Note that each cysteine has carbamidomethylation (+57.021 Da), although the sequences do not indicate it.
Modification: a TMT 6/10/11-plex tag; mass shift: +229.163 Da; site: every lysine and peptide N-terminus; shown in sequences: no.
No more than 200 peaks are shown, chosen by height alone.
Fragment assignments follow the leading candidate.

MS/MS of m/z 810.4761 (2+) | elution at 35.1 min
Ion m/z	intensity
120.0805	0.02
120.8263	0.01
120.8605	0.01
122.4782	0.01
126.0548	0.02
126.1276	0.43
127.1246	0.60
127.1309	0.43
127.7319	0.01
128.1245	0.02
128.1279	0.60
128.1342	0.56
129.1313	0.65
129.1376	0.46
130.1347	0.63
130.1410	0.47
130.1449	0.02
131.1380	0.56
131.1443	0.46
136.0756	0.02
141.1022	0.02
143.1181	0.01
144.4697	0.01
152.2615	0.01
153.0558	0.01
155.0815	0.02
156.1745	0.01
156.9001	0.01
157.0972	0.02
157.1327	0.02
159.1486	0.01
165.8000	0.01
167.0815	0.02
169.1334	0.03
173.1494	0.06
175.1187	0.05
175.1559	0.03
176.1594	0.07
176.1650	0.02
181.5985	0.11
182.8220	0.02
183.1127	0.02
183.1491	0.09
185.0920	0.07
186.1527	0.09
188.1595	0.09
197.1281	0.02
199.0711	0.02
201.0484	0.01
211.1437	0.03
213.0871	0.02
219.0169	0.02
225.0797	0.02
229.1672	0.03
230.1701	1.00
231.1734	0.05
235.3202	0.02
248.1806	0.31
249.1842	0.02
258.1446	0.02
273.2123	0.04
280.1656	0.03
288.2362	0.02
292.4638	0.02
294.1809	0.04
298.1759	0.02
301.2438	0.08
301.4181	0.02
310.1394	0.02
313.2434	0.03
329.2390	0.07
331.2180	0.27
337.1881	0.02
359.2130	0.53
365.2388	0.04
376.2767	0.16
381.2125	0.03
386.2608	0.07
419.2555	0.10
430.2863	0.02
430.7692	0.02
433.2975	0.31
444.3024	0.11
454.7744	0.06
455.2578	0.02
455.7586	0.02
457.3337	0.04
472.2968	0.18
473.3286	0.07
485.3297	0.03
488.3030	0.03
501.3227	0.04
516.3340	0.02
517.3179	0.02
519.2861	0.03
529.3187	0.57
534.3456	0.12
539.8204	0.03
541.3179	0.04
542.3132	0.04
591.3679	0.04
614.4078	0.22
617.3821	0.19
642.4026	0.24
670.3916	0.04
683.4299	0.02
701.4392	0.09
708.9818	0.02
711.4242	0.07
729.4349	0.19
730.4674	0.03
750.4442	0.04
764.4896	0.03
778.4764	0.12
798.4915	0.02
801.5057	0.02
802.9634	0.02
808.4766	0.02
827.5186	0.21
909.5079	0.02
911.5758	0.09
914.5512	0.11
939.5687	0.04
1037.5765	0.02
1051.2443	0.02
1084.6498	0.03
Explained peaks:
y1 +K	376.2767
y2 +G	433.2975
y3 +T	534.3456
b1 +E	359.2130
b2 +L	472.2968
b3 +G	529.3187
b4 +I	642.4026
b5 +S	729.4349
b7 +PI	939.5687
y3-H2O	516.3340
y3-NH3	517.3179
y4-CH4SO	617.3821
y5-CH4SO	730.4674
y6-CH4SO	827.5186
y7-CH4SO	914.5512
y9-CH4SO	1084.6498
b5-H2O	711.4242
b6-H2O	808.4766
a1	331.2180
a2	444.3024
a3	501.3227
a4	614.4078
a5	701.4392
a7	911.5758
precursor-CH4SO^2+	778.4764
GIS internal	258.1446
ISP-H2O internal	280.1656
ISP internal	298.1759
intact tag	230.1701
reporter ion	126.1276
reporter ion	127.1246
reporter ion	127.1309
reporter ion	128.1245
reporter ion	128.1279
reporter ion	128.1342
reporter ion	129.1313
reporter ion	129.1376
reporter ion	130.1347
reporter ion	130.1410
reporter ion	130.1449
reporter ion	131.1380
reporter ion	131.1443
intact tag iso1	231.1734
Proposed peptides:
* ELGISPIM[+15.9949]TGK | 0.99
Elemental formula: C66[13C]8H128N14[15N]2O21S | Precursor error: +0.4 ppm | Bonds covered: 9 of 10 | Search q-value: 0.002 | Protein: F-actin monooxygenase (Mical3, A0A8I6A4K7) | Protein positions: 589-599 | Organism: Rattus norvegicus | Residues the ladder does not order: P6-I7

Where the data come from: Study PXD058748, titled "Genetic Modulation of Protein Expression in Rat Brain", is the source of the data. The biological source of the sample is Rattus norvegicus. Conditions of this sample: material: whole brain. Digestion of the proteins employed trypsin. Spectra from Orbitrap Fusion, fragmentation method HCD.